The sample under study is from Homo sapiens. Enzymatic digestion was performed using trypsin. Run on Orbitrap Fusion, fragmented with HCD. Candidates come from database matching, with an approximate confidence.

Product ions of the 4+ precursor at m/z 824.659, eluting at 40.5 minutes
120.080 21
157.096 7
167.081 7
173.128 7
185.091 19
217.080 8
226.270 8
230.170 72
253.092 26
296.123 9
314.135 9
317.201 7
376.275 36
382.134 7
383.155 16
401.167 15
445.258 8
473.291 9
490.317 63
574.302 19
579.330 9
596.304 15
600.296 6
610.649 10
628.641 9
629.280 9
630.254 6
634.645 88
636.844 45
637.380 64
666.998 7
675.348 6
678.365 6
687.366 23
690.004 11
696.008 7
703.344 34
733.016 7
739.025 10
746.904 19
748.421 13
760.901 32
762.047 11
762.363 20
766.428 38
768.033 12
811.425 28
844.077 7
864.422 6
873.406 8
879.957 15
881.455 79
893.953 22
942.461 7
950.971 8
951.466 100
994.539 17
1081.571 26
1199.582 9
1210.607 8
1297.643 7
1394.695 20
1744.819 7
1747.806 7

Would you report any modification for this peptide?
Yep: a TMT 6/10/11-plex tag on the N-terminus, a TMT 6/10/11-plex tag on K6 and a TMT 6/10/11-plex tag on K22.

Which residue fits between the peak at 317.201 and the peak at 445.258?
Delta = 128.057; match: glutamine (Q) (residue mass 128.059).

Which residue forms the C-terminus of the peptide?
Lysine, i.e. K.

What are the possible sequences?
[+229.1629]-SQEEPK[+229.1629]DTFEHDPSESIDEFNK[+229.1629] (prob. 0.99)

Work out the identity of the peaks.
{"b12 2+": 951.466, "b12 3+": 634.645, "y5": 881.455, "intact tag": 230.170, "y3": 637.380, "y2": 490.317, "b7 2+": 636.844, "y4": 766.428, "y1": 376.275, "b4": 703.344, "b9 2+": 760.901, "internal HD": 253.092, "y7": 1081.571, "b8 2+": 687.366, "b11 2+": 893.953, "F immonium": 120.080, "y10": 1394.695, "internal PS": 185.091, "b3": 574.302, "y6": 994.539, "b11 3+": 596.304, "internal PSES": 401.167, "y4-H2O": 748.421, "b16 3+": 768.033, "b15 3+": 739.025, "b17-NH3 2+": 1199.582, "internal PSE-H2O": 296.123, "internal PSESID": 629.280, "internal PSE": 314.135, "b6 2+": 579.330, "y2-NH3": 473.291, "internal DT": 217.080, "b2": 445.258, "y8": 1210.607, "internal PS-H2O": 167.081, "b1": 317.201, "internal EHD": 382.134, "b12-H2O 2+": 942.461, "b13 3+": 666.998, "y9": 1297.643, "internal PS-CO": 157.096, "b18 3+": 844.077, "b14 3+": 696.008, "a4": 675.348, "y5-NH3": 864.422, "b8-H2O 2+": 678.365}